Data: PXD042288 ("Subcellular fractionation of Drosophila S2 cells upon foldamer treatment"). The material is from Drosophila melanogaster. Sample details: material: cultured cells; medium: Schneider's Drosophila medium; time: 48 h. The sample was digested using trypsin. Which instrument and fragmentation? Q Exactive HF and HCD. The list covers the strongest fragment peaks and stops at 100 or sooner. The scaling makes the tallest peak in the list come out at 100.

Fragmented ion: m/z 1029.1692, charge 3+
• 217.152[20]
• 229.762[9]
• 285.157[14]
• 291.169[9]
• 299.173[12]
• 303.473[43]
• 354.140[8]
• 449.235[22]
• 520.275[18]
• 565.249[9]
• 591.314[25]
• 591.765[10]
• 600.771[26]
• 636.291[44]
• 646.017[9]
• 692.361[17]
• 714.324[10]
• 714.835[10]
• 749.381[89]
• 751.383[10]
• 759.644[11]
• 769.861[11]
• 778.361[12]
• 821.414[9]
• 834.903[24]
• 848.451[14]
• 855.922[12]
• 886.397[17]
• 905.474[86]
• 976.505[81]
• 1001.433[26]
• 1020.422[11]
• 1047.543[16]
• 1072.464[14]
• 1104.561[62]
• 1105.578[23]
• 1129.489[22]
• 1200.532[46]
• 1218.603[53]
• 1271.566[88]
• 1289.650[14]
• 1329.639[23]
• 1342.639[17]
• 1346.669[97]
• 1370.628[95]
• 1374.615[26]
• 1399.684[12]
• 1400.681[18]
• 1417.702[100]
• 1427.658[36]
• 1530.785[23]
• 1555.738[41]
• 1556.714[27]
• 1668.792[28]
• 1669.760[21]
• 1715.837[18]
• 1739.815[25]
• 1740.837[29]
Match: TAAGEDRGQDAGAAVGQIAGANGAAGVGTAAGTGSK
Confidence: confident, 99%
Molecular formula: C123H205N43O50
Calculated mass: 3084.4820 Da
Precursor mass error: +1.2 ppm
Explained intensity: 84%
Cleavages seen: 24 of 35
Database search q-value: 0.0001
Measured neutral mass: 3084.486 Da
Fragment assignments:
m/z 285.157: VGQ internal
m/z 291.169: y3
m/z 299.173: GQI internal
m/z 449.235: y5
m/z 520.275: y6
m/z 565.249: b12^2
m/z 591.314: y7
m/z 591.765: b13-H2O^2
m/z 600.771: b13^2
m/z 636.291: b14^2
m/z 692.361: y8
m/z 714.324: b16^2
m/z 749.381: y9
m/z 778.361: b17^2
m/z 821.414: y20-NH3^2
m/z 834.903: b18^2
m/z 848.451: y10
m/z 886.397: b9
m/z 905.474: y11
m/z 976.505: y12
m/z 1001.433: b10
m/z 1047.543: y13
m/z 1072.464: b11
m/z 1104.561: y14
m/z 1129.489: b12
m/z 1200.532: b13
m/z 1218.603: y15
m/z 1271.566: b14
m/z 1289.650: y16
m/z 1329.639: y17-NH3
m/z 1342.639: a15
m/z 1346.669: y17
m/z 1370.628: b15
m/z 1399.684: y18-H2O
m/z 1400.681: y18-NH3
m/z 1417.702: y18
m/z 1427.658: b16
m/z 1530.785: y19
m/z 1555.738: b17
m/z 1668.792: b18
m/z 1715.837: y21
m/z 1739.815: b19